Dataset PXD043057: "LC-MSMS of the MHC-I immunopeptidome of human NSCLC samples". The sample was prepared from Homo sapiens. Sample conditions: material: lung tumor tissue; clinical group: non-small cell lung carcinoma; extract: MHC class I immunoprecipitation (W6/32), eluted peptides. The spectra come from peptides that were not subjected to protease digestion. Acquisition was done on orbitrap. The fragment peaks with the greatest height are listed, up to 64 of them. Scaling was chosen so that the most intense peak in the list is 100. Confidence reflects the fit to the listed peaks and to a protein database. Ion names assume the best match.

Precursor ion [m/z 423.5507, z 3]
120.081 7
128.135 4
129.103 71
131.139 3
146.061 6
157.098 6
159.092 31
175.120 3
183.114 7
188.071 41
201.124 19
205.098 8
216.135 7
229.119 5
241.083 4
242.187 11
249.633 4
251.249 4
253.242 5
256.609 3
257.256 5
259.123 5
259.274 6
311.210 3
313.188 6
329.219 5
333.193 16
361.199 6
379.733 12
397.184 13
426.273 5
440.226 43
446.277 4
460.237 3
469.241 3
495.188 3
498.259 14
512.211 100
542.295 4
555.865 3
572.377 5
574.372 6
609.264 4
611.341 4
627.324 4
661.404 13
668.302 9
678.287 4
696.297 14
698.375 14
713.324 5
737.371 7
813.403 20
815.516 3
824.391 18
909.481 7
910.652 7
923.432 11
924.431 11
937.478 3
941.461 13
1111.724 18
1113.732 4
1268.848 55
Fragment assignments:
- Imm-W, 159.092
- y6, 813.403
- a2, 201.124
- y5, 698.375
- y3, 498.259
- y7, 941.461
- y7-NH3, 924.431
- y1, 205.098
- y2, 361.199
- b2, 229.119
- y4, 611.341
- y3++, 249.633
Best hit: VEVQDSIHRW 0.99
Modified residues: none
Chemical formula: C56H85N17O17
Share of listed intensity explained: 19%
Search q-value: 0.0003
Taxon: Homo sapiens
Residues the ladder does not order: V1-E2